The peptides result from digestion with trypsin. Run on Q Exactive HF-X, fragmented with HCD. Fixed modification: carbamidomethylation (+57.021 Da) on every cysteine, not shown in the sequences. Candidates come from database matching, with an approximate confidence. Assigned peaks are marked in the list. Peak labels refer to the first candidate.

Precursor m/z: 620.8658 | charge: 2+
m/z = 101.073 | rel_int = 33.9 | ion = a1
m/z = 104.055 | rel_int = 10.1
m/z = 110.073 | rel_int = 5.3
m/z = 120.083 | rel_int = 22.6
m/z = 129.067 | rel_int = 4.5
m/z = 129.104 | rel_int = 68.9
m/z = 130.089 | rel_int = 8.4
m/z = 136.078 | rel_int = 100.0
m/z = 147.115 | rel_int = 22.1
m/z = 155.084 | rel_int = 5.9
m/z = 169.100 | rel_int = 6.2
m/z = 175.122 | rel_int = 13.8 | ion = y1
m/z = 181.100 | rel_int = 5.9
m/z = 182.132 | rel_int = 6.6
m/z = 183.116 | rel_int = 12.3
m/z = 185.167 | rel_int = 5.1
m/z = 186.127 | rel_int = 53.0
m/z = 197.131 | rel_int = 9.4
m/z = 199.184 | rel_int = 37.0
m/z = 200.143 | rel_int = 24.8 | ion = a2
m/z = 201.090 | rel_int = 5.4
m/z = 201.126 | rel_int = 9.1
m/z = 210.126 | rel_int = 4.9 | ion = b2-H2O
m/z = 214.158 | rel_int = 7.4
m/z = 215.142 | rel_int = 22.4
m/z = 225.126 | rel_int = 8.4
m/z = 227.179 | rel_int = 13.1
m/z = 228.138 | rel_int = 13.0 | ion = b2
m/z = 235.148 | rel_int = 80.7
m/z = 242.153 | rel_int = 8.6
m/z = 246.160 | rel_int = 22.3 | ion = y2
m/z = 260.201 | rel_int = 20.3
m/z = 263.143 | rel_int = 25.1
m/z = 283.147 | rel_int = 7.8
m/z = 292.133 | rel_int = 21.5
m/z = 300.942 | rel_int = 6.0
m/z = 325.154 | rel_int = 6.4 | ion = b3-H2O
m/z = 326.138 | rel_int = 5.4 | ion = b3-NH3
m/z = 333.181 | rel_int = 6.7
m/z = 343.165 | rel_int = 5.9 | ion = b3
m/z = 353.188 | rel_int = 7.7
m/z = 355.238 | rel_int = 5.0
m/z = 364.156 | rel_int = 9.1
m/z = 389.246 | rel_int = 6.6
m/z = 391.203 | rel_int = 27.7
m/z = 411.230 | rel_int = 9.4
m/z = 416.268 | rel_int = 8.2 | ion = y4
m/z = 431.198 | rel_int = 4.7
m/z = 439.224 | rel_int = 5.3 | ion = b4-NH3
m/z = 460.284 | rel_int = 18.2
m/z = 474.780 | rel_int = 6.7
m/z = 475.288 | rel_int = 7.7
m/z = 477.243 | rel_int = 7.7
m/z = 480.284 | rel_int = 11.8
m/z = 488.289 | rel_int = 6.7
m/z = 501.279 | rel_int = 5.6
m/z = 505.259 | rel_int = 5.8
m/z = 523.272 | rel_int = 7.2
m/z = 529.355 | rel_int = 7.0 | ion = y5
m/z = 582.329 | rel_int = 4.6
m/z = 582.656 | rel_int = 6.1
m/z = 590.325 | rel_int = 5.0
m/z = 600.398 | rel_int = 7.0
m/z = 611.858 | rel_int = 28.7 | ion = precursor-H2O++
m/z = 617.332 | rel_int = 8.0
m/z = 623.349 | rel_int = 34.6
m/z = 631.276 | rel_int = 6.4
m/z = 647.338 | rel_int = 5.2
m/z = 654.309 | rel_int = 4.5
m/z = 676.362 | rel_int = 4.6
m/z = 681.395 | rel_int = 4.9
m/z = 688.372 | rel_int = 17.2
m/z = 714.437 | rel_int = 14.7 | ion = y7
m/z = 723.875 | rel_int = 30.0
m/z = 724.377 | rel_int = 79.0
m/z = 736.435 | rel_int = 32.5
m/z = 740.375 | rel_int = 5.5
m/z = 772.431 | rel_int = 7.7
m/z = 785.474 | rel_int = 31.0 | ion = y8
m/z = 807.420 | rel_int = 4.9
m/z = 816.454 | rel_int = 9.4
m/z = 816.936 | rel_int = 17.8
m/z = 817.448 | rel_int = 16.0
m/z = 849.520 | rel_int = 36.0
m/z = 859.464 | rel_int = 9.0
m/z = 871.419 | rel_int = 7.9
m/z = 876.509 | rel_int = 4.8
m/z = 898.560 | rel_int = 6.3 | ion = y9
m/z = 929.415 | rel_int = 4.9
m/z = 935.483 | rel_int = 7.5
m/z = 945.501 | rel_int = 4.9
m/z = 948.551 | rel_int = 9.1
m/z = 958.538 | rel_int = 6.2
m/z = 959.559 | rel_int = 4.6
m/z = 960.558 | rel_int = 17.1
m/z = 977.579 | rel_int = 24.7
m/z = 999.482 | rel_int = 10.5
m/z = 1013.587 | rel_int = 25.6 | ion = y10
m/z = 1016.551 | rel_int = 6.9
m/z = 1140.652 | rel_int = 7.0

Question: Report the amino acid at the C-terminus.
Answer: Arginine [R].

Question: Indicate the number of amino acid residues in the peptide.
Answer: Number of residues: 12.

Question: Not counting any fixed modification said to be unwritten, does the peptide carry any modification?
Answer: No, nothing to report.

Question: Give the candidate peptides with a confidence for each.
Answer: QVDIANALGIAR (98%)
Likely also present: VYQLLYAELK, 2+, precursor 620.35. Ions: 147.115 is y1 | 260.201 is y2 | 263.143 is b2 | 389.246 is y3 | 391.203 is b3 | 460.284 is y4 | 623.349 is y5 | 736.435 is y6 | 849.520 is y7 | 977.579 is y8 | 1140.652 is y9